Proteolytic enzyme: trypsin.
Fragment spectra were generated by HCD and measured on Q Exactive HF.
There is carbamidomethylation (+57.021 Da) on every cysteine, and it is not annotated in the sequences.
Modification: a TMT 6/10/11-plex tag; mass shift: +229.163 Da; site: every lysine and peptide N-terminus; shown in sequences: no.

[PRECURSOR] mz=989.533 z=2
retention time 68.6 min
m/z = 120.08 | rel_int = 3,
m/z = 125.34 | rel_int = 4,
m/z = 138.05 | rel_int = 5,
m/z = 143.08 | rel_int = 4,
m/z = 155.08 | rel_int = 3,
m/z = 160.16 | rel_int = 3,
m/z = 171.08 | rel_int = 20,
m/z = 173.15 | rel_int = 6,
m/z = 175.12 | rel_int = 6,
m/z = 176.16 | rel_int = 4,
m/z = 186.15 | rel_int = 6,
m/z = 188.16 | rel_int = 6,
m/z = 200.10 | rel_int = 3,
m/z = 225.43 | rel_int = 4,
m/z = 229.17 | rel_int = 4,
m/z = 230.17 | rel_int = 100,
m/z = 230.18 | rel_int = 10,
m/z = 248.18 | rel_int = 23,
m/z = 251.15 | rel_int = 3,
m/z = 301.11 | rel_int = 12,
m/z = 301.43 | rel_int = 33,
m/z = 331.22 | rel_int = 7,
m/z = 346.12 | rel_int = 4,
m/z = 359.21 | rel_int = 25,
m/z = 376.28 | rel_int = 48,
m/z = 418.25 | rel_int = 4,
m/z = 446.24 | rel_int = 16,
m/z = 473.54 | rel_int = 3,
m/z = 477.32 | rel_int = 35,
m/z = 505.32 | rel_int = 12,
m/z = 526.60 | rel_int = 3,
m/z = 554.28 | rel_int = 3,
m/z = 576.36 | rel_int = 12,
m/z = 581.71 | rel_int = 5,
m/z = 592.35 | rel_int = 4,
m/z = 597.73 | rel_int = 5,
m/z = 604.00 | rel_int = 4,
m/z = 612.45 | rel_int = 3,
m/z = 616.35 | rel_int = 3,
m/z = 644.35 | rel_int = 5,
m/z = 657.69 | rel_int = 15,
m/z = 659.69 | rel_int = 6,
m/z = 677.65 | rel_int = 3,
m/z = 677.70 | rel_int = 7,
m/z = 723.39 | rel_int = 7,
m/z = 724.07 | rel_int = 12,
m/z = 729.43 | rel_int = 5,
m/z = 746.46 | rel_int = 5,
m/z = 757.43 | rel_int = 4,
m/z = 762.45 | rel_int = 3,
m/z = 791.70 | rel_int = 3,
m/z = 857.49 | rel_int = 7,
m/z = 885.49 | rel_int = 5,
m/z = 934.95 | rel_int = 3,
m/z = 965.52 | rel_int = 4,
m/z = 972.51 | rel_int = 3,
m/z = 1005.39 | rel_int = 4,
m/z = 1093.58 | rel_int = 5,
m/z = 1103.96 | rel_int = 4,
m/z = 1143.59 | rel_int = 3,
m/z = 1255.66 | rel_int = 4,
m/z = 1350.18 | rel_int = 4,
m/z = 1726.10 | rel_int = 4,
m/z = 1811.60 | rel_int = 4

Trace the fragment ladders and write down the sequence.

Given a precursor m/z of 989.533 and a charge of 2+, the neutral mass equals 1977.051 Da.

The y series is read from the C-terminus and starts from water plus a proton (19.018):
y1 376.28: +357.26 = K(+229.16)
y2 477.32: +101.04 = T
y3 592.35: +115.03 = D
y4 723.39: +131.04 = M
y6 965.52: +242.13 = possibly E + L/I (order not shown)
y7 1093.58: +128.06 = Q
Delta mass, final y ion to intact peptide (MH+): 884.48 = unidentified residues

b ions, from the N-terminus, starting at a proton (1.007):
b1 359.21: +358.20 = E with the terminal +229.16
b2 446.24: +87.03 = S
b4 644.35: +198.11 = possibly P + T (order not shown)
b5 757.43: +113.08 = L/I
b6 885.49: +128.06 = Q
b 1255.66: +370.17 = unidentified residues

So far the sequence reads ES<gap 198.11>LQQ<gap 242.13>MDTK, with masses in place of the unread parts. L is written for L/I.

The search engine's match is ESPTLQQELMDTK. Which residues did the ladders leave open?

PT weighs 198.100, for the gap of 198.11.
EL weighs 242.127, for the gap of 242.13.
Peptide mass: 1977.049 Da (calculated).

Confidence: 0.99
Matched peaks: {"tag ion": 230.17, "a1": 331.22, "b1": 359.21, "y1": 376.28, "a2": 418.25, "b2": 446.24, "y2": 477.32, "y3": 592.35, "a4": 616.35, "b4": 644.35, "y4": 723.39, "a5": 729.43, "b5": 757.43, "a6": 857.49, "b6": 885.49, "y6": 965.52, "y7": 1093.58, "b9": 1255.66}